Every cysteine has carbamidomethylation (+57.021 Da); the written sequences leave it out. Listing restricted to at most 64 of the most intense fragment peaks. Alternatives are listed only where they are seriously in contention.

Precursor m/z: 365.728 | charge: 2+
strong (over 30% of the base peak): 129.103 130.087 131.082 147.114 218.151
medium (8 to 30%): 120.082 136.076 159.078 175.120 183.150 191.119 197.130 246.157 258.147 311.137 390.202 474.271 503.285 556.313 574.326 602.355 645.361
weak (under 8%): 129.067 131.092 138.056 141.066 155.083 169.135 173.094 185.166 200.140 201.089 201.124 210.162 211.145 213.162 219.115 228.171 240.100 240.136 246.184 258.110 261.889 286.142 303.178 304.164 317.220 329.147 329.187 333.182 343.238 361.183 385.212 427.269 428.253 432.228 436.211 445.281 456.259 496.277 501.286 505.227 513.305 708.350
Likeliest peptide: KVLGDAK
Est. probability: 99%
Could also be: none close
Modified residues: none | Calculated mass: 729.4385 Da | Precursor neutral mass: 729.441 Da | Stretches of unproven order: none
Peaks accounted for: 129.10 [y1-H2O+], 130.09 [y1-NH3+], 131.09 [y1-NH3+ isotope], 147.11 [y1+], 200.14 [y2-H2O+], 201.12 [y2-NH3+], 210.16 [b2-H2O+], 211.15 [b2-NH3+], 218.15 [y2+], 228.17 [b2+], 286.14 [internal-LGD], 333.18 [y3+], 385.21 [internal-VLGD], 390.20 [y4+], 496.28 [b5-NH3+], 503.29 [y5+], 513.31 [b5+], 602.36 [y6+]

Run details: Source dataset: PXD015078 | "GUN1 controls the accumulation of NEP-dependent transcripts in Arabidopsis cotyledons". Organism(s): Arabidopsis thaliana. The sample: strain: Col-0; genotype: wild type; material: seedlings (cotyledons); treatment: lincomycin; time: 6 days after sowing; extract: soluble protein fraction. The proteins underwent trypsin digestion. Source instrument: Q Exactive.